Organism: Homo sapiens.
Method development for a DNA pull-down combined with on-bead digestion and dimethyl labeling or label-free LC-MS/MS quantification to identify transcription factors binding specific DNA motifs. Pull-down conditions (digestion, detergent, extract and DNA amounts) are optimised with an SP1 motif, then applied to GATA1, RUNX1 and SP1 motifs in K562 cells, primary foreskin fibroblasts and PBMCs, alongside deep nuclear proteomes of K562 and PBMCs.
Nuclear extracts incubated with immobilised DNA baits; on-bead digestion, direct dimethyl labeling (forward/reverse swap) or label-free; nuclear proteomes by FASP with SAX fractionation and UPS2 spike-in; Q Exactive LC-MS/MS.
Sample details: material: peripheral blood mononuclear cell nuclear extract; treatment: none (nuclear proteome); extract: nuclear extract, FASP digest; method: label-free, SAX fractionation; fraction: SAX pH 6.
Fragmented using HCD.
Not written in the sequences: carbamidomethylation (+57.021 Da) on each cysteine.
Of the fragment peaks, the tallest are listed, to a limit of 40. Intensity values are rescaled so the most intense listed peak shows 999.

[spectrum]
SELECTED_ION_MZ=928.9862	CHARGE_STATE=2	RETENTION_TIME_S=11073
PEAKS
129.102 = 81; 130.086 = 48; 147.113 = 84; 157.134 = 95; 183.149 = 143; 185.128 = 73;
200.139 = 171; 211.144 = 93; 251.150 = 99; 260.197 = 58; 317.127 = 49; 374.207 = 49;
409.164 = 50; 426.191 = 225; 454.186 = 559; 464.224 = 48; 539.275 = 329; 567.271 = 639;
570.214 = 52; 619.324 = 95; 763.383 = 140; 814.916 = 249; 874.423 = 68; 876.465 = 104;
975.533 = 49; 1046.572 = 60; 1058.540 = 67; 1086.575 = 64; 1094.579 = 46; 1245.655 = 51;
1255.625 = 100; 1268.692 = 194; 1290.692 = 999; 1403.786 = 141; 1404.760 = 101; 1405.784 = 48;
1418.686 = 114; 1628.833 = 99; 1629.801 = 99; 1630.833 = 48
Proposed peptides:
1. MNAHLPFAVIGSTEELK - 99%
Calculated monoisotopic mass: 1855.9502 Da | Precursor mass error: +4.1 ppm | Source protein: Septin-6 (SEPTIN6, Q14141) | Protein positions: 229-245 | Observed mass: 1855.958 Da | Order not fixed by the main ion series: M1-A3, P6-F7, G11-S12, T13-E15
Interpreted peaks: 129.102 y1-H2O, 130.086 y1-NH3, 147.113 y1, 183.149 internal-LP-CO, 211.144 internal-LP, 251.150 internal-HL, 260.197 y2, 317.127 b3, 426.191 a4, 454.186 b4, 539.275 b10-NH3²⁺, 567.271 b5, 619.324 y5, 763.383 y7, 876.465 y8, 975.533 y9, 1046.572 y10, 1094.579 b10, 1290.692 y12, 1403.786 y13